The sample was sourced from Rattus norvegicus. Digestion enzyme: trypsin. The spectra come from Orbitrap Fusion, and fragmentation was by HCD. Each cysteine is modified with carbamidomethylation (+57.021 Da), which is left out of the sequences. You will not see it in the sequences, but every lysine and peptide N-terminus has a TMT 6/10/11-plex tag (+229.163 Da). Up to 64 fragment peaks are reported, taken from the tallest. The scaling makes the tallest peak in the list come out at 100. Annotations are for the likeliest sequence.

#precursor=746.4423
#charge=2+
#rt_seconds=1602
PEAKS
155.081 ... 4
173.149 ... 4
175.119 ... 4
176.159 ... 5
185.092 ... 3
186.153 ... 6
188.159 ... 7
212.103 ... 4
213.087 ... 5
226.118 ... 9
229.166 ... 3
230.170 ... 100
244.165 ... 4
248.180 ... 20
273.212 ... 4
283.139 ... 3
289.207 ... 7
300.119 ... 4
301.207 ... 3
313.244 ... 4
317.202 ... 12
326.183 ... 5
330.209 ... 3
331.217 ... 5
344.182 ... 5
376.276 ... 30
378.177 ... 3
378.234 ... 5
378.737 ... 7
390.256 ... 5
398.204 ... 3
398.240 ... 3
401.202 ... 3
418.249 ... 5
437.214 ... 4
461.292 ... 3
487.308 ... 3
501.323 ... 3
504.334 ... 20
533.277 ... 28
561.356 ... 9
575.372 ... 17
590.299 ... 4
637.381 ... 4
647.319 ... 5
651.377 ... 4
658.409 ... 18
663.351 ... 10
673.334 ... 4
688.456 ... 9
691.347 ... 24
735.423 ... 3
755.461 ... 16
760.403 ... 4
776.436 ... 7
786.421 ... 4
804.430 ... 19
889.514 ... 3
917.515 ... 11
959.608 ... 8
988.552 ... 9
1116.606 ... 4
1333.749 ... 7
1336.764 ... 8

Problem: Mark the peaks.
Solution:
y1: 376.276
y2: 504.334
y3: 575.372
y4: 688.456
y7: 959.608
b1: 317.202
b2: 418.249
b3: 533.277
b4: 590.299
b5: 691.347
b6: 804.430
b7: 917.515
b8: 988.552
b9: 1116.606
y2-NH3: 487.308
b5-H2O: 673.334
b6-H2O: 786.421
a1: 289.207
a2: 390.256
a5: 663.351
a6: 776.436
a7: 889.514
whole tag: 230.170

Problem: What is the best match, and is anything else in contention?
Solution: STDGTILAQK
P(correct): 99%

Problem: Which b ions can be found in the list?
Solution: b1, b2, b3, b4, b5, b6, b7, b8 and b9.

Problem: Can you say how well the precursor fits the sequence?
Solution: The m/z should be 746.4428 in theory, so the error is -0.6 ppm.

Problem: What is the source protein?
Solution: Metabotropic glycine receptor (Gpr158, D4A6L0), residues 64 to 73; it is shared, with other genes numbering 1.

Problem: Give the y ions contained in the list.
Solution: y1, y2, y3, y4 and y7.